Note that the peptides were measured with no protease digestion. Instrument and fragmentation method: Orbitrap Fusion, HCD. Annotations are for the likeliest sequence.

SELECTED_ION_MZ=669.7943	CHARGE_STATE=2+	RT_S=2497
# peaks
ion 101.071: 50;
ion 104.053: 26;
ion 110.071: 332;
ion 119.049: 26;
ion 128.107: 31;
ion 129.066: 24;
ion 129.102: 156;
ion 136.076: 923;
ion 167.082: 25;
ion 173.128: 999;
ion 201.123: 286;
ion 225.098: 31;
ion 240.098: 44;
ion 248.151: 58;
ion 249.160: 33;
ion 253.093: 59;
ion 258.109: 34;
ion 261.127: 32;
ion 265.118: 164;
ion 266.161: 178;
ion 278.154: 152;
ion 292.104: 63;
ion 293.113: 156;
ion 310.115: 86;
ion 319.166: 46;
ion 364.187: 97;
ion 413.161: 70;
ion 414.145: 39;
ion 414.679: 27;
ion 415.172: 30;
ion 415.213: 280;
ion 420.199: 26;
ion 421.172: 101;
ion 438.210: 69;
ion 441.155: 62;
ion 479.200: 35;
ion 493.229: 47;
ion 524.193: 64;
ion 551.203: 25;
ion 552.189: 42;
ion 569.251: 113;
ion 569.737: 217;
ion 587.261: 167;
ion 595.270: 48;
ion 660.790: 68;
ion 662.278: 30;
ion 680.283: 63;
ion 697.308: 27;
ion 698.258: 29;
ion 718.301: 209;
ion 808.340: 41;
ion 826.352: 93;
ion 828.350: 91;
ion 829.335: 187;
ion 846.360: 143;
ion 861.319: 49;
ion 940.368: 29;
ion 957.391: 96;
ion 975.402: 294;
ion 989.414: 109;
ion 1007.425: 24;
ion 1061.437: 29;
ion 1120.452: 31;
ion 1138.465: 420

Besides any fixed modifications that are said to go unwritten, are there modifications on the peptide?
No, there is none to report.

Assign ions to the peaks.
y2 at 278.154, y3 at 415.213, y5 at 587.261, y6 at 718.301, y7 at 846.360, y8 at 975.402, y9 at 1138.465, y9^2 at 569.737, b2 at 201.123, b3 at 364.187, b4 at 493.229, b9 at 1061.437, b10^2 at 595.270, y2-NH3 at 261.127, y5-H2O at 569.251, y7-H2O at 828.350, y7-NH3 at 829.335, y7-H2O^2 at 414.679, y7-NH3^2 at 415.172, y8-H2O at 957.391, y8-H2O^2 at 479.200, y9-H2O at 1120.452, a2 at 173.128, parent-H2O^2 at 660.790, int. DH-CO at 225.098, int. EQ-H2O at 240.098, int. DH at 253.093, int. EQ at 258.109, int. YE-CO at 265.118, int. HK at 266.161, int. YE at 293.113, int. GDH at 310.115, int. YEQ at 421.172, int. GDHK at 438.210, int. MGDH at 441.155, imm. Q at 101.071, imm. M at 104.053, imm. H at 110.071, imm. Y at 136.076

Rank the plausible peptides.
* SLYEQMGDHKM	99%

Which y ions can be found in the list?
y2, y3, y5, y6, y7, y8 and y9.

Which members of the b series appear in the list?
b2, b3, b4, b9 and b10.

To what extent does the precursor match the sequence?
-0.3 ppm, based on a calculated m/z of 669.7945.